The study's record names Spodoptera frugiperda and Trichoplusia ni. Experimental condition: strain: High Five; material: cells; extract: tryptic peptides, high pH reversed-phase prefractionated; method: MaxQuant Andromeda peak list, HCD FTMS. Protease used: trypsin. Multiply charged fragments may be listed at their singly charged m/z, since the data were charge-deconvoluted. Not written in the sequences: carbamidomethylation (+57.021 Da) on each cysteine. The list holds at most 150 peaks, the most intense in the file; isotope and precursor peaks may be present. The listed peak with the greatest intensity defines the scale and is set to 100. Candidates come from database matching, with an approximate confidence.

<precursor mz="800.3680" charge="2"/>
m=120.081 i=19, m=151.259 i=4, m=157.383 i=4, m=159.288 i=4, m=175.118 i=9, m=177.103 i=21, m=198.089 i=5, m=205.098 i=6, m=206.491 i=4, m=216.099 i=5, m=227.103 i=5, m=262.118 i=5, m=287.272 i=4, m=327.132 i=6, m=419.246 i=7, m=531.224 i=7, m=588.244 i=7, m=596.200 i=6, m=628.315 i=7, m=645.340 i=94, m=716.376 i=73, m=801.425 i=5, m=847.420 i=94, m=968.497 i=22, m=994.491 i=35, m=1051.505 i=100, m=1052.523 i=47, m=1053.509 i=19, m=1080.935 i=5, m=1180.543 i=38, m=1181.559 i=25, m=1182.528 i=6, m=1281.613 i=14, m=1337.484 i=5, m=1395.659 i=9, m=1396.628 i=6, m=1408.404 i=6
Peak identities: 175.12 (y1), 419.25 (y3), 645.34 (y5), 716.38 (y6), 847.42 (y7), 994.49 (y8), 1051.51 (y9), 1180.54 (y10), 1281.61 (y11), 1395.66 (y13), 205.10 (b2), 262.12 (b3), 628.32 (y5-17), 531.22 (b6-18), 588.24 (b7-18), 177.10 (a2), 198.09 (internal GGT-18), 216.10 (internal GGT), 227.10 (internal PE), 120.08 (imm. F)
Likeliest peptide: GFGGTEGFMAPEIMR, almost certain, 99%
Modified residues: none; Formula: C70H106N18O21S2; Calculated monoisotopic mass: 1598.7221 Da; Cleavages seen: 11 of 14; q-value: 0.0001